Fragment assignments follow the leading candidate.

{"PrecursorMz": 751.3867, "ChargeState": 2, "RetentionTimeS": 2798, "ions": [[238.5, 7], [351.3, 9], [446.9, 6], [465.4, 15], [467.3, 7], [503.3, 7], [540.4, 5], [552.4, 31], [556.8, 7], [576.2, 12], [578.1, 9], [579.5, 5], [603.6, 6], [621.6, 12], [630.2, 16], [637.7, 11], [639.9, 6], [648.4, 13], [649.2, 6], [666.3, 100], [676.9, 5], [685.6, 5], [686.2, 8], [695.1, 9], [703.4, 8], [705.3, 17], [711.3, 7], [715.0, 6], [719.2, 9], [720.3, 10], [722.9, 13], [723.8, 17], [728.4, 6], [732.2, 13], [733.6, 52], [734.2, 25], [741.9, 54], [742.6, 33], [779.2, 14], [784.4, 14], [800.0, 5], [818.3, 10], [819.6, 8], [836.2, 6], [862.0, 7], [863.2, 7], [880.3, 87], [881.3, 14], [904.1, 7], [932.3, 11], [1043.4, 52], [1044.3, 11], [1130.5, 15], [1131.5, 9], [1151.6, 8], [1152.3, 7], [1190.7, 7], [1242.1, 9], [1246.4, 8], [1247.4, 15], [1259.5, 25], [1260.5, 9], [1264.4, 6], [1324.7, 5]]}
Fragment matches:
| m/z | ion |
|---|---|
| 351.3 | y3+ |
| 465.4 | y4+ |
| 552.4 | y5+ |
| 630.2 | y11++ |
| 666.3 | y6+ |
| 695.1 | y12++ or a6+ |
| 705.3 | b6-H2O+ |
| 741.9 | prec-H2O++ |
| 779.2 | y7+ |
| 818.3 | b7-H2O+ |
| 836.2 | b7+ |
| 880.3 | y8+ |
| 881.3 | y8+ isotope |
| 932.3 | b8-H2O+ |
| 1043.4 | y9+ |
| 1044.3 | y9+ isotope |
| 1130.5 | y10+ |
| 1131.5 | y10+ isotope |
| 1151.6 | b10+ |
| 1246.4 | b11-H2O+ |
| 1247.4 | b11-NH3+ |
| 1259.5 | y11+ |
| 1260.5 | y11+ isotope |
| 1264.4 | b11+ |
Candidate sequences:
#1 IEESYTLNSNLGR[+6.0201] (prob. 99%)
Modified residues: a heavy SILAC label on R13
Formula: C57[13C]6H102N18O24
Source protein: Leukocyte elastase inhibitor A (Serpinb1a, Q9D154)
Position in protein: 278-290
Species: Mus musculus
Neutral mass: 1500.759 Da

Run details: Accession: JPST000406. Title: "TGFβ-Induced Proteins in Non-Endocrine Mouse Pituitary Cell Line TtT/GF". The analysed material came from Mus musculus. Sample details: strain: TtT/GF; material: cultured cells; silac mix: vehicle (light) and SB431542 TGFβ receptor I inhibitor (heavy); fraction: fraction 3. The proteins underwent trypsin digestion. Instrument of acquisition: LTQ Orbitrap. Low-resolution MS/MS; allow 0.5 m/z on fragment masses.